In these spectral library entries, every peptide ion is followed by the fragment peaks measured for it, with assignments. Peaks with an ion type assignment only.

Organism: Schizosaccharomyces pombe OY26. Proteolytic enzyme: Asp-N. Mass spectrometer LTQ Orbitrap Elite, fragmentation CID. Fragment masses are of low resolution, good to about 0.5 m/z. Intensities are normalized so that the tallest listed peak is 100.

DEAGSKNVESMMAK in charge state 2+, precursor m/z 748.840
480.32	8	y4
567.29	29	y5
568.25	11	y5 iso1
591.31	11	y11(2+)
627.00	100	y12(2+)
682.50	48	y13-18(2+)
691.33	33	y13(2+)
696.28	22	y6
697.41	8	y6 iso1
795.36	20	y7
796.46	8	y7 iso1
801.34	8	b8
909.37	66	y8
910.50	23	y8 iso1
930.38	11	b9
1037.63	22	y9
1038.56	7	y9 iso1
1124.52	11	y10
1148.54	13	b11
1181.56	14	y11
1252.57	9	y12
How sure: 99%

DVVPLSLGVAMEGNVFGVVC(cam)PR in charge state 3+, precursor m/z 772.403
272.15	16	y2
314.20	25	b3
432.23	79	y3
433.23	19	y3 iso1
531.35	63	y4
532.25	12	y4 iso1
630.44	17	y5
634.78	14	b13(2+)
687.37	71	y6
688.38	23	y6 iso1
718.72	35	y13(2+)
724.33	30	b7
741.70	39	b15(2+)
834.51	84	y7
843.52	15	b17(2+)
853.09	10	y16(2+)
862.56	12	b9-18
880.59	29	b9
881.58	10	b9 iso1
951.60	18	b10
1001.43	100	y19(2+)
1022.50	17	b20(2+)
1051.40	82	y20(2+)
How sure: 99%

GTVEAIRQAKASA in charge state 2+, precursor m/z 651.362
376.13	8	y4
440.14	7	b5-18
458.17	9	b5
527.89	9	b10(2+)
563.43	100	b11(2+) or y11-18(2+)
572.45	13	y11(2+)
607.02	30	b12(2+)
731.29	18	y7
844.44	12	y8
855.36	9	b8
915.52	12	y9
926.39	43	b9
927.45	23	b9 iso1
1044.45	8	y10
1054.54	11	b10
1055.62	7	b10 iso1
How sure: 99%